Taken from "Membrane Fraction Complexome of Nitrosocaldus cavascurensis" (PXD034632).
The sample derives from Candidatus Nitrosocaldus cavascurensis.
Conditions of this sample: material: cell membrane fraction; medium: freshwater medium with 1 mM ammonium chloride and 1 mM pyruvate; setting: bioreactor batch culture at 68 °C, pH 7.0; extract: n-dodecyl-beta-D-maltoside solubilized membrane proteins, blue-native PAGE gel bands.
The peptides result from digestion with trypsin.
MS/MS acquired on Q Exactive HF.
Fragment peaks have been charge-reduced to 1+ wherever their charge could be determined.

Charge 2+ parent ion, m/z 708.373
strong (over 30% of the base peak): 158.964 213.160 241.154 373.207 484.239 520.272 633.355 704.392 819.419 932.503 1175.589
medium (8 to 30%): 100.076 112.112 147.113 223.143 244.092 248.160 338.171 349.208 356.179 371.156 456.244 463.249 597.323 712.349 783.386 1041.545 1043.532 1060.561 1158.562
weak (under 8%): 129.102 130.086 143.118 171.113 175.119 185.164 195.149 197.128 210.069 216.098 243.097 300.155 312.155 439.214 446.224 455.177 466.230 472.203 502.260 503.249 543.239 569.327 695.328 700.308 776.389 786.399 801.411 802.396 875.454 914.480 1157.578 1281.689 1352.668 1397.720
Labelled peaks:
y1	147.113
y2	248.160
y3	349.208
y4	463.249
y5	520.272
y6	633.355
y7	704.392
y8	819.419
y9	932.503
y10	1060.561
y11	1175.589
b2	241.154
b3	356.179
b4	484.239
b5	597.323
b6	712.349
b7	783.386
y1-H2O	129.102
y1-NH3	130.086
y4-NH3	446.224
y5-H2O	502.260
y5-NH3	503.249
y8-H2O	801.411
y8-NH3	802.396
y10-NH3	1043.532
y11-H2O	1157.578
y11-NH3	1158.562
b2-H2O	223.143
b3-H2O	338.171
b4-H2O	466.230
b6-NH3	695.328
a1	112.112
a2	213.160
a4	456.244
a5	569.327
IG-CO internal	143.118
IG internal	171.113
NT internal	216.098
DQ internal	244.092
IDA internal	300.155
DQID internal	472.203
First choice: (+26.02)-ITDQIDAIGNTTK - likely
Precursor neutral mass: 1414.731 Da